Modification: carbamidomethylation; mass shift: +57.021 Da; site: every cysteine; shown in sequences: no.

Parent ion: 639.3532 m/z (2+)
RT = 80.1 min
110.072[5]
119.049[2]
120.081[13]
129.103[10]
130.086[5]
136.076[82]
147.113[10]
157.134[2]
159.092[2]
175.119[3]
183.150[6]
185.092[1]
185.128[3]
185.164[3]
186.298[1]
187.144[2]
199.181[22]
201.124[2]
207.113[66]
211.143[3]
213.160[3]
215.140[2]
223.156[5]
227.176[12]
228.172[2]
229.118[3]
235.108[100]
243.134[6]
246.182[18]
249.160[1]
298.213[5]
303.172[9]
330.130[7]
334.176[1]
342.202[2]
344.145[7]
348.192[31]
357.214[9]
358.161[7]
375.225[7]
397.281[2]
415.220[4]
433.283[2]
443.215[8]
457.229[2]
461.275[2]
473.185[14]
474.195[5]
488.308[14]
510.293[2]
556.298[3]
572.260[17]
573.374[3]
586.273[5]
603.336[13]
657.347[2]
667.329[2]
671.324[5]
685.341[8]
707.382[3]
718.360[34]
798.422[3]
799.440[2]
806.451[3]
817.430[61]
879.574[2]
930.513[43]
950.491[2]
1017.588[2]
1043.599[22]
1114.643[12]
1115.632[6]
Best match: YALLVDDLEVK
Estimated probability: 99%
Could also be: nothing close
Error: +0.3 ppm
Intensity explained: 83%
Protein match: Glutaredoxin-dependent peroxiredoxin (TPx1, Q7Y240)
Protein positions: 130-140
Observed mass: 1276.692 Da
Order not fixed by the main ion series: none
Peak annotations:
mz,ion
129.10,y1-18
130.09,y1-17
136.08,Y immonium
147.11,y1
157.13,AL-28 internal
185.13,AL internal
185.16,LV-28 internal
199.18,LL-28 internal
201.12,DL-28 internal
207.11,a2
213.16,LV internal
215.14,LE-28 internal
227.18,LL internal
228.17,y2-18
229.12,DL internal
235.11,b2
243.13,LE internal
246.18,y2
298.21,ALL internal
330.13,VDD internal
342.20,LEV internal
344.15,DDL internal
348.19,b3
357.21,y3-18
358.16,DLE internal
375.23,y3
397.28,ALLV internal
433.28,a4
443.22,LVDD internal
457.23,DLEV internal
461.28,b4
473.19,DDLE internal
488.31,y4
603.34,y5
718.36,y6
817.43,y7
930.51,y8
1043.60,y9
1114.64,y10

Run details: The biological source of the sample is Solanum lycopersicum. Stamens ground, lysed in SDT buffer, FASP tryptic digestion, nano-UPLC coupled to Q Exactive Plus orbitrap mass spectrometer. Sample conditions: strain: Micro-Tom; material: stamens from 10 mm floral buds. Peptides were generated by digestion with trypsin.